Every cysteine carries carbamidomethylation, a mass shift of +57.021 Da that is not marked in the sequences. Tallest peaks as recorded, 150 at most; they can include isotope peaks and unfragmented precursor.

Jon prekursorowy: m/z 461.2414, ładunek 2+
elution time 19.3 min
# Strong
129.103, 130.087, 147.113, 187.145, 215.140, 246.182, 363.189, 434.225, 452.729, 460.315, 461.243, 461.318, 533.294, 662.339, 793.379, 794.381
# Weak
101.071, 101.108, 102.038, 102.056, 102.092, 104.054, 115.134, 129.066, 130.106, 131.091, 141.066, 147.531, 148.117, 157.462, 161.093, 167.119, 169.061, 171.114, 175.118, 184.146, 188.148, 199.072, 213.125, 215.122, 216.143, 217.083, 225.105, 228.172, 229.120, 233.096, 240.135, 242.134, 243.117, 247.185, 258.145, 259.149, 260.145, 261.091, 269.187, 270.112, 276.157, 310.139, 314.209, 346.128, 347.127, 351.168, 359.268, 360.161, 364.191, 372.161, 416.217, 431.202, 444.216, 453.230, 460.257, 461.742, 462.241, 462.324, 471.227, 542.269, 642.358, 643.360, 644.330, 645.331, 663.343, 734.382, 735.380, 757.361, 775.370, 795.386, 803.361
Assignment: KMEVASEK
How sure: 0.99
Mods: none | Bond coverage: 7 of 7 | Protein: Nuclear pore complex protein Nup50 (NUP50, Q9UKX7) | Observed mass: 920.468 Da
Fragment matches: a1 = 101.108; immonium E = 102.056; immonium M = 104.054; y1-18 = 129.103; y1-17 = 130.087; y1-18+i = 130.106; y1-17+i = 131.091; y1 = 147.113; y1+i = 148.117; int(VA) = 171.114; int(SE-18) = 199.072; int(SE) = 217.083; int(EV) = 229.120; int(ME-28) = 233.096; b2-18 = 242.134; b2-17 = 243.117; y2-18 = 258.145; y2-18+i = 259.149; b2 = 260.145; int(ME) = 261.091; y2 = 276.157; int(MEV) = 360.161; y3 = 363.189; y3+i = 364.191; b3-17 = 372.161; y4-18 = 416.217; y4 = 434.225; p-17(2+) = 452.729; p-17(2+)+i = 453.230; p(2+) = 461.243; p(2+)+i = 461.742; p(2+)+2i = 462.241; b4-17 = 471.227; y5 = 533.294; b5-17 = 542.269; y6-18 = 644.330; y6-18+i = 645.331; y6 = 662.339; y6+i = 663.343; b7-18 = 757.361; b7 = 775.370; y7 = 793.379; y7+i = 794.381; y7+2i = 795.386

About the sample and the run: The material is from Homo sapiens. Protein cleavage by trypsin. Which fragmentation method? HCD.